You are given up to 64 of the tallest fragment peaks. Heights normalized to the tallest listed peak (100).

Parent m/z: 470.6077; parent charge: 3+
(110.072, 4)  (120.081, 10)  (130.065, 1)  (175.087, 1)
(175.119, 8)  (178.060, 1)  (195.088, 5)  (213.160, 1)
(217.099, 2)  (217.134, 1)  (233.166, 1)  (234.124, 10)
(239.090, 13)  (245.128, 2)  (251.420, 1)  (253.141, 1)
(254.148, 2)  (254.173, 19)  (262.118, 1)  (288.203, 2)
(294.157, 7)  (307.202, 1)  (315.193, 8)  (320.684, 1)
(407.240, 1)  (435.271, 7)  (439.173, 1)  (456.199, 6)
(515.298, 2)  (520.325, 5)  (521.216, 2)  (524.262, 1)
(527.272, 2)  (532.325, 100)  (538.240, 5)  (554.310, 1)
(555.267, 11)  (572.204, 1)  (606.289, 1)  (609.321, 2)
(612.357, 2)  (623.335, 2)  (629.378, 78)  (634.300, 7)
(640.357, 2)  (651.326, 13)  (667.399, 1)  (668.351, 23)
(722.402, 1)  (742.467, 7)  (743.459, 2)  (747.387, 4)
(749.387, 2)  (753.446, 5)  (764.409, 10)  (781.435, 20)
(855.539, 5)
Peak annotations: 110.072 imm H, 120.081 imm F, 175.119 y1, 195.088 internal GH, 213.160 internal VL, 217.134 internal PF-28, 234.124 a2, 245.128 internal PF, 262.118 b2, 288.203 y2, 294.157 internal GHV, 315.193 y5^2, 407.240 internal GHVL, 435.271 y3, 439.173 b4-17, 456.199 b4, 515.298 y4-17, 527.272 a5, 532.325 y4, 538.240 b5-17, 555.267 b5, 629.378 y5, 640.357 a6, 651.326 b6-17, 668.351 b6, 742.467 y6, 753.446 a7, 764.409 b7-17, 781.435 b7, 855.539 y7
Call: NFGHVLLPPFLR, very strong, 99%
Modifications: none | Chemical formula: C69H104N18O14 | Precursor error: +2.4 ppm | Matched intensity: 81% | Measured neutral mass: 1408.801 Da | Residues the ladder does not order: N1-F2, G3-H4

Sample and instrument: Taxon: Homo sapiens. The technique used to fragment the peptides was HCD.